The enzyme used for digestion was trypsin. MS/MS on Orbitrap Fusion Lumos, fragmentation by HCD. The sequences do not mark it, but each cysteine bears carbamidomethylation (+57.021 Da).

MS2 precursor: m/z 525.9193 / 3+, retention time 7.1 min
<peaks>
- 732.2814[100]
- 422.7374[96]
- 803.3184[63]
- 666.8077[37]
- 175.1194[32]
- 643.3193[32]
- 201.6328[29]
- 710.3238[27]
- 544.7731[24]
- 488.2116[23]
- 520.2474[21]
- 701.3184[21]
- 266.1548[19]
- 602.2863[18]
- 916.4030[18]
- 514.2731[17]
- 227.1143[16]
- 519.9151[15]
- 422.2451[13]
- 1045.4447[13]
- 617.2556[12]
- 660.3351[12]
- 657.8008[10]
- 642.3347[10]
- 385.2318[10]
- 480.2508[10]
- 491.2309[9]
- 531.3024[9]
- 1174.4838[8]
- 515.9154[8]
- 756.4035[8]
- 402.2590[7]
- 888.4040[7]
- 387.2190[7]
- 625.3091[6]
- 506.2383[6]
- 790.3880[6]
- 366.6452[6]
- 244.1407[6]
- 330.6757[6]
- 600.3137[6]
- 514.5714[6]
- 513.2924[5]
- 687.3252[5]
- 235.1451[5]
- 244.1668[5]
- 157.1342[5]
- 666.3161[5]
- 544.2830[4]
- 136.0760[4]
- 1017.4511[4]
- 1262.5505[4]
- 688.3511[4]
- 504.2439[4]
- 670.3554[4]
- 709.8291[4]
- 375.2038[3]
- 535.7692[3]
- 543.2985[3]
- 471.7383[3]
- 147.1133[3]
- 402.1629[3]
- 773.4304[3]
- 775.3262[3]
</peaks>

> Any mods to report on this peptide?
Yes: deamidation on Q10.

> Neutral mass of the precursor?
1574.736 Da. Working: subtract the proton mass 1.00728 from the m/z, then multiply by 3.

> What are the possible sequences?
SREDEDALEQ(deam)ARR, probability 99%

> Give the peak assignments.
175.1194 y1+ | 201.6328 y3++ | 227.1143 b2-NH3+ | 244.1407 b2+ | 266.1548 y4++ | 330.6757 y5++ | 366.6452 b6++ | 385.2318 y3-NH3+ | 387.2190 y6++ | 402.1629 b7++ | 402.2590 y3+ | 422.7374 y7++ | 471.7383 y8-NH3++ | 480.2508 y8++ | 488.2116 b4+ | 513.2924 y4-H2O+ | 514.2731 y4-NH3+ | 519.9151 precursor-H2O+++ | 520.2474 precursor-NH3+++ | 531.3024 y4+ | 535.7692 y9-H2O++ | 544.7731 y9++ | 602.2863 y10++ | 617.2556 b5+ | 642.3347 y5-H2O+ | 643.3193 y5-NH3+ | 657.8008 y11-H2O++ | 666.8077 y11++ | 701.3184 b12++ | 732.2814 b6+ | 756.4035 y6-NH3+ | 773.4304 y6+ | 775.3262 a7+ | 803.3184 b7+ | 888.4040 a8+ | 916.4030 b8+ | 1017.4511 a9+ | 1045.4447 b9+ | 1174.4838 b10+

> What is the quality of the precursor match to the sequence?
Theoretical m/z 525.9168; mass error +4.8 ppm.

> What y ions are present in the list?
y1, y3, y4, y5, y6, y7, y8, y9, y10 and y11.